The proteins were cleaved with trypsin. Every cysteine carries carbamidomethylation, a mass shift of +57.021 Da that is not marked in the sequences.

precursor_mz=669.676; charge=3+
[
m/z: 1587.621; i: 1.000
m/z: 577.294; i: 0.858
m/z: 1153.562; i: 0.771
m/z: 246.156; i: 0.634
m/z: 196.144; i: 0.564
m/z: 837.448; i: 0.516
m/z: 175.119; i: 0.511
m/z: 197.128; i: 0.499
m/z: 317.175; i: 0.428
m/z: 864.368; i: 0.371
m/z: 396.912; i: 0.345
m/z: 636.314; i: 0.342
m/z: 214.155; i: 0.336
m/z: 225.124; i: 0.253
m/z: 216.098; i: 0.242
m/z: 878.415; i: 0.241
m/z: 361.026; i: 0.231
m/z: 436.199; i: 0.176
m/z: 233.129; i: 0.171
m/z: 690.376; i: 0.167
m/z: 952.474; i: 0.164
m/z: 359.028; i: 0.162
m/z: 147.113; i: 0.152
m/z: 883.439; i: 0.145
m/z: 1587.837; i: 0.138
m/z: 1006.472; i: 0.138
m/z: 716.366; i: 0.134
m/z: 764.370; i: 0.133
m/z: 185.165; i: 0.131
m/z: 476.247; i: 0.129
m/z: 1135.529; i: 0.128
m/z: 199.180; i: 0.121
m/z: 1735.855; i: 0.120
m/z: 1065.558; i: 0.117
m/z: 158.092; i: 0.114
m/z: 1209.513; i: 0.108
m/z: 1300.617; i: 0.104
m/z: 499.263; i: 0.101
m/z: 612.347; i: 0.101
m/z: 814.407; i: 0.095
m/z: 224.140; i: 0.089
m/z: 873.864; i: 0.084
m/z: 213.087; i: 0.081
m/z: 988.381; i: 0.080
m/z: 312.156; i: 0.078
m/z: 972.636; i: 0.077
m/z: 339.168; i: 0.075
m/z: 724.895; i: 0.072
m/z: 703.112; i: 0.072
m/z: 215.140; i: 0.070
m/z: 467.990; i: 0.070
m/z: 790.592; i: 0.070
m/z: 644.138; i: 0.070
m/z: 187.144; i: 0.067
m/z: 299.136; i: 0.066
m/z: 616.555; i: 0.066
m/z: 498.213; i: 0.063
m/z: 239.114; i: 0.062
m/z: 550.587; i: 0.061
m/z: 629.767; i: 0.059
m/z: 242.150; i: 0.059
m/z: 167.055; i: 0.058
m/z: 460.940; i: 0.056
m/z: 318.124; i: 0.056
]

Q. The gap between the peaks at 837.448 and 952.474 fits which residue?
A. With a residue mass of 115.027, aspartate (D) matches the gap of 115.026.

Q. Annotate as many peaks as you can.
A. {"577.294": "y5", "246.156": "y2", "837.448": "y7", "175.119": "y1", "214.155": "a2", "225.124": "b2-NH3", "690.376": "y6", "952.474": "y8", "883.439": "y15++", "476.247": "y4", "1065.558": "y9", "158.092": "y1-NH3", "1300.617": "b11-NH3", "499.263": "int DINR", "224.140": "b2-H2O", "339.168": "b3-H2O", "724.895": "y12++", "242.150": "b2"}

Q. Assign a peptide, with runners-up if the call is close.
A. QLDSDINRLDFITTEAR
Assignment confidence: very strong